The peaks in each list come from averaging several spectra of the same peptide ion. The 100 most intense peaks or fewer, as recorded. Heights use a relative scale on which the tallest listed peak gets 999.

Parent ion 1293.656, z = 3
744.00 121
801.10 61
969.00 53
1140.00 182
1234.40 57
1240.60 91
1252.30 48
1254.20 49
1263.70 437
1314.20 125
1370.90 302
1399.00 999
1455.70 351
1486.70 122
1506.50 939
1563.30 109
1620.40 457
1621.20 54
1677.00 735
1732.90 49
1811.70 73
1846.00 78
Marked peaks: 744.00 [y13++], 1140.00 [y19++], 1263.70 [y21++], 1314.20 [y22++], 1370.90 [y23++], 1399.00 [y24++], 1455.70 [y25++], 1486.70 [y13], 1506.50 [y26++], 1620.40 [y28++], 1677.00 [y29++], 1732.90 [b31-H2O++], 1811.70 [y32++]
Candidates:
#1 EQLGVLDITIGLTSC[Carbamidomethyl]FVC[Carbamidomethyl]C[Carbamidomethyl]LLPAGWVLSHLESYK - 90%
Formula: C175H276N42O51S3; Calculated mass: 3877.9457 Da; Bond coverage: 11 of 33; Protein match: Cytochrome c oxidase subunit 8A, mitochondrial (Cox8a, P80433); Protein positions: 33-66; Organism: Rattus norvegicus

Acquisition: The sample was sourced from Rattus norvegicus. The data were collected using CID fragmentation. Fragment tolerance: 0.5 m/z.